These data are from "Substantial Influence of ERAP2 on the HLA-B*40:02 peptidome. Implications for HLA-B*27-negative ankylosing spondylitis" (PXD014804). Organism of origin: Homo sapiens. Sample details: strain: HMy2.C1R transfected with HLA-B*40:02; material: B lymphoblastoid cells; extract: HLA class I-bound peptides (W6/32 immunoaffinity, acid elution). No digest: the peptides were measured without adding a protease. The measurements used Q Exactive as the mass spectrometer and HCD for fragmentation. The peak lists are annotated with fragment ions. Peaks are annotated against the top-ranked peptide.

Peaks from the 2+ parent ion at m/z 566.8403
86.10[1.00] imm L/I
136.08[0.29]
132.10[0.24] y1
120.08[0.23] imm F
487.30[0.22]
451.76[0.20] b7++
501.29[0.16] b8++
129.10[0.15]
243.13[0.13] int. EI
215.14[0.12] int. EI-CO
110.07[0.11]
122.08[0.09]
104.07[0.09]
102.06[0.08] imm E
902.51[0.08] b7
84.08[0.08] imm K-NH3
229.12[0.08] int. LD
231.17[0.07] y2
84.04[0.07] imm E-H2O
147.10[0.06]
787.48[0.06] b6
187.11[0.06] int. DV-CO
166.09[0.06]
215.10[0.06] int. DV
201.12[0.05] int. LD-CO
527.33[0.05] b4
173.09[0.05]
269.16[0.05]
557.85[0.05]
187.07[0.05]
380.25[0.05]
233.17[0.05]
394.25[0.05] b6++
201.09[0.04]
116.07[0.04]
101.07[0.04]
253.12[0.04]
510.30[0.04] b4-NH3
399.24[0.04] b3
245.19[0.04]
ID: REIKFLDVL 99%
Theoretical neutral mass: 1131.6652 Da
Intensity explained: 65%
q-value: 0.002
Taxon: Homo sapiens
Observed mass: 1131.666 Da